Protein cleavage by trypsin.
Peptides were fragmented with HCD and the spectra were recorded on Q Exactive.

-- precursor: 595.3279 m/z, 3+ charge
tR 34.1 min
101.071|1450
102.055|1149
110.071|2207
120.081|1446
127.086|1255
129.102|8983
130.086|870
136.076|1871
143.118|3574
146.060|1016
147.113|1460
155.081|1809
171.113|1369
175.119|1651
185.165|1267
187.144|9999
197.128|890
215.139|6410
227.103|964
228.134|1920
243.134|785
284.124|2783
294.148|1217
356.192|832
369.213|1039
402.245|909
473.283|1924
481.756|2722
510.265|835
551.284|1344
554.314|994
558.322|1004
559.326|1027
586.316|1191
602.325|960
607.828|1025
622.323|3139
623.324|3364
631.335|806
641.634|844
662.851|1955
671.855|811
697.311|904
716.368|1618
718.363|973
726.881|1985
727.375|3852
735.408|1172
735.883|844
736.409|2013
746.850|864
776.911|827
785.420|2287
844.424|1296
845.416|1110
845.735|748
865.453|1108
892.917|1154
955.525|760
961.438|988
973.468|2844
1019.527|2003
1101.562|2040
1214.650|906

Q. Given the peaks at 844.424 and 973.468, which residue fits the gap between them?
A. Peak-to-peak difference 129.044; matches glutamate (E), residue mass 129.043.

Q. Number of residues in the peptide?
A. Residues: 15.

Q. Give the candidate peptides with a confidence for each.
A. TLVQQLKEQNEALNR
Match confidence: confident
Lower-ranked matches: none

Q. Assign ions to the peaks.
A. 175.119 [y1]; 402.245 [y3]; 473.283 [y4]; 602.325 [y5]; 716.368 [y6]; 844.424 [y7]; 973.468 [y8]; 1101.562 [y9]; 551.284 [y9++]; 1214.650 [y10]; 607.828 [y10++]; 671.855 [y11++]; 735.883 [y12++]; 785.420 [y13++]; 215.139 [b2]; 662.851 [y11-H2O++]; 726.881 [y12-H2O++]; 727.375 [y12-NH3++]; 776.911 [y13-NH3++]; 197.128 [b2-H2O]; 187.144 [a2]; 228.134 [internal-VQ]; 356.192 [internal-VQQ]; 101.071 [immonium Q]; 102.055 [immonium E]